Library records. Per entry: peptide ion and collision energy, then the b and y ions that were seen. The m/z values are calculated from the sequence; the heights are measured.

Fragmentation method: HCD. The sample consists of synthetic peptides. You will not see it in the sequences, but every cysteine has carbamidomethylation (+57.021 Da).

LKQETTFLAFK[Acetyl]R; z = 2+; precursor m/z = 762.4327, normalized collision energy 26
1282.679[100] y10+
705.891[57] y11++
1154.620[54] y9+
1025.578[50] y8+
242.186[44] b2+
924.530[37] y7+
563.330[36] y4+
823.482[30] y6+
370.245[29] b3+
676.414[28] y5+
492.293[20] y3+
961.535[13] b8+
641.843[12] y10++
175.119[10] y1+
499.287[10] b4+
600.335[9] b5+
848.451[9] b7+
1032.572[8] b9+
345.224[7] y2+
701.383[6] b6+
1349.746[5] b11+
1179.641[3] b10+
481.271[2] b8++

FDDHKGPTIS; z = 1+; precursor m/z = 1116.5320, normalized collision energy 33
643.283[100] b5+
515.188[57] b4+
602.351[49] y6+
700.305[48] b6+
739.410[22] y7+
1011.489[22] b9+
854.437[9] y8+
417.234[7] y4+
474.256[7] y5+
898.405[6] b8+
378.130[3] b3+
797.358[3] b7+

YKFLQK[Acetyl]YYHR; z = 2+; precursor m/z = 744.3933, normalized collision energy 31
1196.621[100] y8+
1049.553[59] y7+
936.469[51] y6+
808.410[28] y5+
292.166[26] b2+
439.234[23] b3+
662.862[23] y9++
638.305[21] y4+
175.119[18] y1+
598.814[18] y8++
312.178[13] y2+
475.241[11] y3+
1313.668[5] b9+
525.280[4] y7++
552.318[4] b4+
850.482[4] b6+
1324.716[1] y9+

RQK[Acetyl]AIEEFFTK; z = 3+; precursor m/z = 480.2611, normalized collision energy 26
526.310[100] b4+
800.383[76] y6+
228.140[61] b3++
455.272[44] b3+
671.340[31] y5+
263.658[27] b4++
639.394[26] b5+
913.467[22] y7+
542.297[19] y4+
248.160[14] y2+
395.229[13] y3+
147.113[6] y1+
768.436[6] b6+
285.167[4] b2+
897.479[4] b7+
457.237[3] y7++
984.504[3] y8+
271.652[2] y4++
320.200[2] b5++

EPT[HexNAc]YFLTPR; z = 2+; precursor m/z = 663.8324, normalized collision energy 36
633.372[100] y5+
486.303[73] y4+
272.172[64] y2+
373.219[51] y3+
796.435[36] y6+
175.119[18] y1+
227.103[3] b2+
1100.562[3] y7+

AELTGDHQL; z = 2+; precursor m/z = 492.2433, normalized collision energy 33
201.087[100] b2+
670.315[71] y6+
783.400[42] y7+
569.268[39] y5+
397.219[24] y3+
314.171[8] b3+
260.160[6] y2+
512.246[6] y4+
335.661[3] y6++
415.219[3] b4+
132.102[2] y1+
912.442[2] y8+

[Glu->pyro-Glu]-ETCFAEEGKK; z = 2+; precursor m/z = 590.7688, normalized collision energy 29
661.352[100] y6+
590.314[77] y5+
373.118[63] b3+
808.420[63] y7+
484.729[41] y8++
520.186[38] b4+
461.272[35] y4+
332.229[26] y3+
147.113[21] y1+
968.451[8] y8+
404.714[7] y7++
720.266[7] b6+
213.087[5] b2+
275.208[5] y2+
535.253[3] y9++
849.308[2] b7+

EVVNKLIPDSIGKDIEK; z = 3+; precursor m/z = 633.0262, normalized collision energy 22
633.359[100] b12++
551.293[17] y10++
834.980[11] y15++
664.377[10] y12++
785.446[10] y14++
607.835[7] y11++
229.118[4] b2+
689.383[3] y6+
1101.579[3] y10+
445.253[2] y8++
796.493[2] b7+
147.113[1] y1+
328.187[1] b3+
570.325[1] b5+
683.409[1] b6+

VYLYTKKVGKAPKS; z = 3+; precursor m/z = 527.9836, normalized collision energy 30
660.406[100] y12++
741.938[48] y13++
603.864[41] y11++
263.139[32] b2+
522.332[14] y10++
331.198[12] y3+
587.351[8] y6+
686.420[7] y7+
814.515[6] y8+
376.223[5] b3+
402.235[4] y4+
471.808[4] y9++
106.050[3] y1+
234.145[3] y2+
738.951[3] b13++
407.761[2] y8++
896.524[2] b7+
942.609[2] y9+
1043.657[2] y10+
343.713[1] y7++

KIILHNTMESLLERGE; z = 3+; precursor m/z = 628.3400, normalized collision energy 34
603.310[100] y5+
803.426[68] y7+
490.226[56] y4+
932.468[47] y8+
410.756[38] b7++
716.394[32] y6+
360.232[31] b6++
361.183[28] y3+
708.333[23] y12++
1063.509[18] y9+
605.413[15] b5+
303.210[13] b5++
584.313[11] b10++
476.276[10] b8++
540.797[10] b9++
1164.557[10] y10+
242.186[9] b2+
468.354[9] b4+
355.270[8] b3+
821.417[8] y14++
148.060[7] y1+
1278.599[7] y11+
302.158[6] y5++
764.875[6] y13++
877.959[6] y15++
205.082[5] y2+
820.504[5] b7+
358.701[2] y6++
640.855[2] b11++
951.544[2] b8+
1080.587[2] b9+
1167.619[2] b10+

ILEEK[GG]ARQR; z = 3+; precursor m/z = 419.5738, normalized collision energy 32
572.315[100] y8++
515.773[92] y7++
451.252[17] y6++
386.730[9] y5++
175.119[6] y1+
227.175[4] b2+
303.178[2] y2+

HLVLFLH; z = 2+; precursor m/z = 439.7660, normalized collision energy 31
156.077[100] y1+
251.150[56] b2+
269.161[22] y2+
463.303[17] b4+
610.371[13] b5+
350.219[11] b3+
628.382[11] y5+
741.466[8] y6+
723.455[6] b6+